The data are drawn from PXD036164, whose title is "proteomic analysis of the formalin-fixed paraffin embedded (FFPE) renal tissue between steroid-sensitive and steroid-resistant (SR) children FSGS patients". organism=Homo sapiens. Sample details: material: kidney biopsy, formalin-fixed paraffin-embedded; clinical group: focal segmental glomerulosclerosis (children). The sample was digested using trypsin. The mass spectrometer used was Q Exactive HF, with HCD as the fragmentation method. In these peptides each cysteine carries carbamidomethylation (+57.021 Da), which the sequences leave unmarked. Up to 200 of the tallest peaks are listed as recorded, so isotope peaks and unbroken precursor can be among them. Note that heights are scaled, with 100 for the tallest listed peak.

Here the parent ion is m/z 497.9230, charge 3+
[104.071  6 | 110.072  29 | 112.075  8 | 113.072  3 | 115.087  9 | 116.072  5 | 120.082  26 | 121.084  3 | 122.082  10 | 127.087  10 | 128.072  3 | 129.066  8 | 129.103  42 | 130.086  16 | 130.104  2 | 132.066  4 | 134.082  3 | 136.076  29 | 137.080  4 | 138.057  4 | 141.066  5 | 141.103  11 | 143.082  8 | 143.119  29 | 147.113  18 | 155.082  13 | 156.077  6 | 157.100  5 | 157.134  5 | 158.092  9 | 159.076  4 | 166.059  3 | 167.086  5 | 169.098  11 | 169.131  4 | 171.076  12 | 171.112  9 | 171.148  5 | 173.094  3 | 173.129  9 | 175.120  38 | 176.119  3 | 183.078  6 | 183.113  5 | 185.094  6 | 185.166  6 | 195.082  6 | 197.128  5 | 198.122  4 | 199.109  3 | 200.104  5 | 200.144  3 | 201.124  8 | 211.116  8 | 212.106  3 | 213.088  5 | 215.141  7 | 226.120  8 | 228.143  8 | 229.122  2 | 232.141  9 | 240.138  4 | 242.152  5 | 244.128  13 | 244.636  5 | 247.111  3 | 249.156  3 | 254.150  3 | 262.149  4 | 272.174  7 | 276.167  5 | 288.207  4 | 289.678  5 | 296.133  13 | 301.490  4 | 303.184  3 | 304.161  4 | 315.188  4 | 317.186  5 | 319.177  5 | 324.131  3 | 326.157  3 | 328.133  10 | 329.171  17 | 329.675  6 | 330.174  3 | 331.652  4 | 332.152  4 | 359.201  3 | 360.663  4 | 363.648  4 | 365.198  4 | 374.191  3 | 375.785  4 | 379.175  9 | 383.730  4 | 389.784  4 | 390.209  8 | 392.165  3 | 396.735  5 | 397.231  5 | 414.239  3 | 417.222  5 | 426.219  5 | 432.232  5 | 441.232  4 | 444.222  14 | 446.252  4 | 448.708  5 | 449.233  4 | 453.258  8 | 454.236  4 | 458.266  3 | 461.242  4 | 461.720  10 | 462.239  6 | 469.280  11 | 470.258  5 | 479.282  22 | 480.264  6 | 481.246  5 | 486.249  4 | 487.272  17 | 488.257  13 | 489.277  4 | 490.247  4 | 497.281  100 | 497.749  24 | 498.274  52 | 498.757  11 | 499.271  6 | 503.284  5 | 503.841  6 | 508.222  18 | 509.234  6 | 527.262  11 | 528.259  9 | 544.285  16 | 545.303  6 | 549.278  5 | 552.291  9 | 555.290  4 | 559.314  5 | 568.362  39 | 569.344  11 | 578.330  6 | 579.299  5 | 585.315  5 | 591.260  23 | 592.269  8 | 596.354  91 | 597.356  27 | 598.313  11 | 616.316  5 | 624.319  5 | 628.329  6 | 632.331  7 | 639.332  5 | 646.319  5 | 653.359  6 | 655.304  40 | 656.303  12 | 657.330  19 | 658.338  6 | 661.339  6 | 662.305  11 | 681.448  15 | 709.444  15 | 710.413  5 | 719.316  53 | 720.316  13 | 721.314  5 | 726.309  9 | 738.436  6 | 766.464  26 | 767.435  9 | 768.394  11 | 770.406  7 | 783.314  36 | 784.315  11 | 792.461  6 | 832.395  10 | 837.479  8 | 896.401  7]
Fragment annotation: 175.120 is y1; 232.141 is y2; 379.175 is y3; 508.222 is y4; 328.133 is y5++; 726.309 is y6; 363.648 is y6++; 783.314 is y7; 392.165 is y7++; 896.401 is y8; 448.708 is y8++; 228.143 is b2; 596.354 is b6; 709.444 is b7; 766.464 is b8; 383.730 is b8++; 158.092 is y1-NH3; 444.222 is y4-CH4SO; 591.260 is y5-CH4SO; 296.133 is y5-CH4SO++; 331.652 is y6-CH4SO++; 719.316 is y7-CH4SO; 211.116 is b2-NH3; 479.282 is b5-H2O; 480.264 is b5-NH3; 240.138 is b5-H2O++; 289.678 is b6-H2O++; 568.362 is a6; 681.448 is a7; 242.152 is int LGA; 592.269 is y5-CH4SO isotope; 597.356 is b6 isotope; 720.316 is y7-CH4SO isotope; 721.314 is y7-CH4SO 2nd isotope; 784.315 is y7 isotope
Best hit: ARPATVLGAM(ox)EM(ox)GR
Estimated confidence: firm
Could also be: none in contention
Mods: oxidation on M10 and oxidation on M12
Explained intensity: 31%
Bonds covered: 9 of 13
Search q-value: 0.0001